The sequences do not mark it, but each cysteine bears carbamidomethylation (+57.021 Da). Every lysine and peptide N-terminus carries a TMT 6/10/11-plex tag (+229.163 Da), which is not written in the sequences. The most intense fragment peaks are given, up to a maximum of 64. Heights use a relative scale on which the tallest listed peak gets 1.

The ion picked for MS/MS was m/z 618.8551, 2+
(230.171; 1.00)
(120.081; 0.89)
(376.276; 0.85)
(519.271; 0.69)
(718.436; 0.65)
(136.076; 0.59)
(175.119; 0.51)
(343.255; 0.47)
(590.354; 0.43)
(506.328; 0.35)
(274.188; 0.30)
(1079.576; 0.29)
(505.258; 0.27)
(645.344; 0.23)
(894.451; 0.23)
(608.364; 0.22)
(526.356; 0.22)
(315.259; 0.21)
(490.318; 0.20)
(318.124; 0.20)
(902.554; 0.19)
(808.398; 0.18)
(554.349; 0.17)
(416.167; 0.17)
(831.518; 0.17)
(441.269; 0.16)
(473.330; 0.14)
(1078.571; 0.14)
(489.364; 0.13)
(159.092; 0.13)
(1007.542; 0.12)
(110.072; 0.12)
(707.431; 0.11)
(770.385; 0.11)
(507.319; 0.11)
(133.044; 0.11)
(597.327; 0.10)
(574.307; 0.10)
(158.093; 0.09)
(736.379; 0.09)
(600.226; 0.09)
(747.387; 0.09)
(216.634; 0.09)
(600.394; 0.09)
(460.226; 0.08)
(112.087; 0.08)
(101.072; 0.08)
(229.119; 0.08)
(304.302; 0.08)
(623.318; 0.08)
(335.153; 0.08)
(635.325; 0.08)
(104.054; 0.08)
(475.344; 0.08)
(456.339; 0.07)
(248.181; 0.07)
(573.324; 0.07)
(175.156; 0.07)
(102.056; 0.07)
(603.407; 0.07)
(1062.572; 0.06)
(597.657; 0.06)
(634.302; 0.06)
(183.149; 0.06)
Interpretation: LFLDLACR
Probability: 99%
Next best: -
Modified residues: only the fixed ones
Calculated mass: 1235.6899 Da
Intensity explained: 45%
Backbone bonds with an ion: 7 of 7
Protein match: Ras-related protein Rab-30 (Rab30, A6I665)
Precursor neutral mass: 1235.696 Da
Order not shown by the fragments: none
Matched peaks: 112.09 -> imm. R-NH3 | 120.08 -> imm. F | 133.04 -> imm. C(cam) | 158.09 -> y1-NH3+ | 175.12 -> y1+ | 230.17 -> whole tag | 315.26 -> a1+ | 318.12 -> y2-NH3+ | 335.15 -> y2+ | 343.26 -> b1+ | 490.32 -> b2+ | 519.27 -> y4+ | 603.41 -> b3+ | 634.30 -> y5+ | 718.44 -> b4+ | 747.39 -> y6+ | 831.52 -> b5+ | 894.45 -> y7+ | 902.55 -> b6+

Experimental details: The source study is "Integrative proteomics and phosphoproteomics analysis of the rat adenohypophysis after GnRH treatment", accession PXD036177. The sample derives from Rattus norvegicus. Experimental condition: material: adenohypophysis; multiplexed conditions: negative control and GnRH (gonadorelin) treated. The peptides result from digestion with trypsin. Fragment spectra were generated by HCD and measured on Q Exactive HF.